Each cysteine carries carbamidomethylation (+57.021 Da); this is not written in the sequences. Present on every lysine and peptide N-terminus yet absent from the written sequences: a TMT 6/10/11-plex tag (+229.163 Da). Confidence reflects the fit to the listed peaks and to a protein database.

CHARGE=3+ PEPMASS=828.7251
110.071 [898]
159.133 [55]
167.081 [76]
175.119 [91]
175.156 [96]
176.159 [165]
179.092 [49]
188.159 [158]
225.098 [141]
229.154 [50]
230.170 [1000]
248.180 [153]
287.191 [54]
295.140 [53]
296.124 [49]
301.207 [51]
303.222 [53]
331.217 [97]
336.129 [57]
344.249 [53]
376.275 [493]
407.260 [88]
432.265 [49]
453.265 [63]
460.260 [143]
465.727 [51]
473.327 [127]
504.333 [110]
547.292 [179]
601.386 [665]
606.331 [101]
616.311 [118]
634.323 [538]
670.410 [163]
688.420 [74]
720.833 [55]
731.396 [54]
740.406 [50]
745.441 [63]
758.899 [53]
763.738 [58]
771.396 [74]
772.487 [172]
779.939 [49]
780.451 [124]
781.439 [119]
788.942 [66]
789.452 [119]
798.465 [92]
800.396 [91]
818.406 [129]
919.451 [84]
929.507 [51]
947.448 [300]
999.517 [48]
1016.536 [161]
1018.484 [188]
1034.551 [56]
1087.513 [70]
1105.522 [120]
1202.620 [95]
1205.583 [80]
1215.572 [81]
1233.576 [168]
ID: TESSPSEASQHSMQS[Phospho]PQK, probability 0.90
Modifications: phosphorylation on S15 | Chemical formula: C93[13C]8H165N26[15N]2O40PS | Mass error: +5.2 ppm | Protein match: Sex comb on midleg-like protein 2 (SCML2, Q9UQR0)
Peak assignments: 110.07 (immonium H); 225.10 (internal-HS); 230.17 (whole tag); 303.22 (a1); 331.22 (b1); 376.28 (y1); 432.27 (a2); 460.26 (b2); 504.33 (y2); 547.29 (b3); 601.39 (y3); 606.33 (a4); 616.31 (b4-H2O); 634.32 (b4); 670.41 (y4-H3PO4); 798.47 (y5-H3PO4); 800.40 (b6-H2O); 818.41 (b6); 919.45 (a7); 929.51 (y6-H3PO4); 947.45 (b7); 1016.54 (y7-H3PO4); 1018.48 (b8); 1087.51 (b9-H2O); 1105.52 (b9); 1205.58 (a10); 1215.57 (b10-H2O); 1233.58 (b10)

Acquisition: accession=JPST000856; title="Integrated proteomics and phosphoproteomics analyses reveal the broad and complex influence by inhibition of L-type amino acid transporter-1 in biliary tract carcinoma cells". Taxonomy: Homo sapiens. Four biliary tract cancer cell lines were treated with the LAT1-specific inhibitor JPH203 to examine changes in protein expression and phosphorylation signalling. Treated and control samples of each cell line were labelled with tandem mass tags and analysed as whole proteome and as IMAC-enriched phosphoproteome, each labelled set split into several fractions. Sample conditions: strain: KKU-100; material: biliary tract cancer cells; extract: IMAC phosphopeptide enrichment. Proteolytic enzyme: trypsin. What were the spectra measured on? Q Exactive.